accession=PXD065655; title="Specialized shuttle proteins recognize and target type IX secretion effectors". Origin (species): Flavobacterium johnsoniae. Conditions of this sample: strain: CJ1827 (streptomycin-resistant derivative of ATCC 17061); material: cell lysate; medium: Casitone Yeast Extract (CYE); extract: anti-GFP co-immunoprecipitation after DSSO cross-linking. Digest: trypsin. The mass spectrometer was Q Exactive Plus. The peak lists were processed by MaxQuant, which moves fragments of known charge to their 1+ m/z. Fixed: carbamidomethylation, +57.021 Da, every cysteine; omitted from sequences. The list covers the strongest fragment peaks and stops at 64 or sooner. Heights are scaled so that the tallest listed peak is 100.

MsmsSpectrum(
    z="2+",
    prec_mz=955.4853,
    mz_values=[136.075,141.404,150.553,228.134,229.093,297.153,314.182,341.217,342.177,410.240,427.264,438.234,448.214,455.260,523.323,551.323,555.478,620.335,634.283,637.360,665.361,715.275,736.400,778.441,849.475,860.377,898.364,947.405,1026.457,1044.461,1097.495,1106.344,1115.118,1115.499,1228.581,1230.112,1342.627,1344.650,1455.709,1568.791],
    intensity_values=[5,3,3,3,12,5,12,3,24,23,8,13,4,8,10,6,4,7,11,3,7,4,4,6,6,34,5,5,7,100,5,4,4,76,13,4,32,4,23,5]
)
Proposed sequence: GGNLLLNIAPSPEGEWDK (confident, 99%)
Molecular formula: C85H132N22O28
Monoisotopic mass: 1908.9581 Da
Precursor error: -1.1 ppm
Share of listed intensity explained: 82%
Cleavages seen: 11 of 17
Protein match: alpha-L-fucosidase (Fjoh_2040, A5FIA5)
Protein positions: 358-375
Marked peaks: 448.214 y(3), 634.283 y(5), 860.377 y(7), 947.405 y(8), 1044.461 y(9), 1115.499 y(10), 1228.581 y(11), 1342.627 y(12), 1455.709 y(13), 1568.791 y(14), 229.093 b(3), 342.177 b(4), 455.260 b(5), 1026.457 y(9)-H2O, 1097.495 y(10)-H2O, 438.234 b(5)-NH3, 551.323 b(6)-NH3, 665.361 b(7)-NH3, 778.441 b(8)-NH3, 849.475 b(9)-NH3, 314.182 a(4), 427.264 a(5), 228.134 NL internal, 341.217 NLL internal